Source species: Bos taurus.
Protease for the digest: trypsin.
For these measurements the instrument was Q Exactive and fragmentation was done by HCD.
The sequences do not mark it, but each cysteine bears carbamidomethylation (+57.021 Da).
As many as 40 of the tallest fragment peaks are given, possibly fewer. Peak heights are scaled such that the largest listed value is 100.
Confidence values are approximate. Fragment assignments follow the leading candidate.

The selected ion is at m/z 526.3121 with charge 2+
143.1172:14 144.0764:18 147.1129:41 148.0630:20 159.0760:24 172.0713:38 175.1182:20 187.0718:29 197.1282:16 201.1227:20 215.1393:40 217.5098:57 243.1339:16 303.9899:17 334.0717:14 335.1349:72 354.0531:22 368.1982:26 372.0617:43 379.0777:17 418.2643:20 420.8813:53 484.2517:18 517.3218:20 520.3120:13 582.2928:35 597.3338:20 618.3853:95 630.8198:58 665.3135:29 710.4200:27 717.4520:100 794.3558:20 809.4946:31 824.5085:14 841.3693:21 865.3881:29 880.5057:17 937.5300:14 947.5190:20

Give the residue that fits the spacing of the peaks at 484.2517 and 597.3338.
Observed 113.0821, residue mass 113.0841, matched to leucine or isoleucine (L/I).

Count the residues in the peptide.
A total of 9 residues.

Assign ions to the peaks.
y1 = 147.1129; y4 = 484.2517; y5 = 597.3338; y6 = 710.4200; y7 = 809.4946; b2 = 243.1339; a2 = 215.1393

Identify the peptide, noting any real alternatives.
EIVLLHAEK - almost certain, 98%
Looks chimeric with: NGYVTVSAIK, 2+, precursor 526.29. Ions: b2 = 172.0713; b3 = 335.1349; y4 = 418.2643; y6 = 618.3853; y7 = 717.4520; y9 = 937.5300